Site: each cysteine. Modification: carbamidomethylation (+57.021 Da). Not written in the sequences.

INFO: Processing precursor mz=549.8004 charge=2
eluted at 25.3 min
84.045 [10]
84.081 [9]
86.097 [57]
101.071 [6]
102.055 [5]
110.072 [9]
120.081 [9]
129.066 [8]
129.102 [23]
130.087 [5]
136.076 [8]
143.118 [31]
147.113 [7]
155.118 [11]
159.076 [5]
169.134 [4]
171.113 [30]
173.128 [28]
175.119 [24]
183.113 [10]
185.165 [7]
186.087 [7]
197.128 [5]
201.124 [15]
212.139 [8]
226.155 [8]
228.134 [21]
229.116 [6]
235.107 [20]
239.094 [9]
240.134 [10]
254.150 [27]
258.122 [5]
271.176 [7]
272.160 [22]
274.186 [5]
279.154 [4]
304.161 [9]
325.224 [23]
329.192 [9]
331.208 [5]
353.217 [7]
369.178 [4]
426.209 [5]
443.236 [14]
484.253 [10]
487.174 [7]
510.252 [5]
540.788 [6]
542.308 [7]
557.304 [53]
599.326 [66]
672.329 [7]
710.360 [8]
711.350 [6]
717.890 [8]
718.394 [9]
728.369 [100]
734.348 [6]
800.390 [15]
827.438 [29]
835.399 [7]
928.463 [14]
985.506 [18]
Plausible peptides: {"LGTVEGVNGPR": "firm, 99%"}
Modifications: none
Molecular formula: C46H79N15O16
Theoretical neutral mass: 1097.5829 Da
Precursor mass error: +3.0 ppm
Explained intensity: 55%
Bonds covered: 9 of 10
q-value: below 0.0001
Protein match: Exodeoxyribonuclease V (FRAAL2853, Q0RLV7)
Organism: Frankia alni
Neutral mass: 1097.586 Da
Order taken from the database: G9-P10
Fragment matches: 84.045 imm(E-H2O); 86.097 imm(L/I); 102.055 imm(E); 143.118 a2; 159.076 internal-GT; 171.113 b2; 173.128 internal-TV-CO; 175.119 y1; 183.113 internal-TV-H2O; 201.124 internal-TV; 254.150 b3-H2O; 272.160 b3; 329.192 y3; 353.217 b4-H2O; 426.209 y4-NH3; 443.236 y4; 484.253 y10-H2O^2; 540.788 precursor-H2O^2; 542.308 y5; 599.326 y6; 710.360 y7-H2O; 728.369 y7; 985.506 y10
Likely also present: GLGAGADPEVGR, 2+, precursor 549.78. Ions: 228.134 b3; 331.208 y3; 557.304 y5; 672.329 y6; 800.390 y8

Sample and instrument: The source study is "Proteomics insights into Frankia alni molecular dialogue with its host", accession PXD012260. The sample comes from Frankia alni ACN14a. The sample: strain: ACN14a. Cleavage enzyme: trypsin. MS instrument: Q Exactive.